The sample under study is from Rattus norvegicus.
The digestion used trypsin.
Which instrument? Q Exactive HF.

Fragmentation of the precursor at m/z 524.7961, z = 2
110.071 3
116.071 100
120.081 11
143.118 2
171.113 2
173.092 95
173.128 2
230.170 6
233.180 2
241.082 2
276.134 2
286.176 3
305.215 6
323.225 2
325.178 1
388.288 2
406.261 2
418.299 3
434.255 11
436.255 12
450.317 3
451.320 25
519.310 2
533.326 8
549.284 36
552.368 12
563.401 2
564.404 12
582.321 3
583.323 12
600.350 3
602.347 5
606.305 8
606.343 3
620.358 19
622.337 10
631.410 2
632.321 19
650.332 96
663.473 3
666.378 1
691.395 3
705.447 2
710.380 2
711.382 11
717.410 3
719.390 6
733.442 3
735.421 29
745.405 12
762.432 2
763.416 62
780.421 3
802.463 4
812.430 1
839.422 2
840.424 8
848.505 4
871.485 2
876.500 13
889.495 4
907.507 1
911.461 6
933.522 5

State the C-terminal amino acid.
It is proline (P).

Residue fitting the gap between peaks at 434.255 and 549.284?
Observed 115.029, residue mass 115.027, matched to aspartate (D).

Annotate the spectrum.
y1 +P	116.071
y2 +G	173.092
y3 +L	286.176
b1 +(tmtpro)-E	434.255
b2 +D	549.284
b3 +T	650.332
b4 +I	763.416
b5 +L	876.500
b6 +G	933.522
b3-H2O	632.321
b4-H2O	745.405
a1	406.261
a3	622.337
a4	735.421
a5	848.505
int(LG-CO)	143.118
int(LG)	171.113
tag ion	305.215

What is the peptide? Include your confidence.
(tmtpro)-EDTILGP
Confidence: 85%
Runners-up: (tmtpro)-EDTIIGP, probability 15%
These differ only by I and L, which have the same mass.

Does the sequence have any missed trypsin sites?
None.

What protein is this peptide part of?
ADP-ribosylhydrolase ARH1 (Adprh, Q02589), residues 356 to 362; the same sequence is also encoded elsewhere (other genes: 1).

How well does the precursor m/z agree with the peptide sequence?
Since the calculated m/z is 524.7959, the error works out to +0.3 ppm.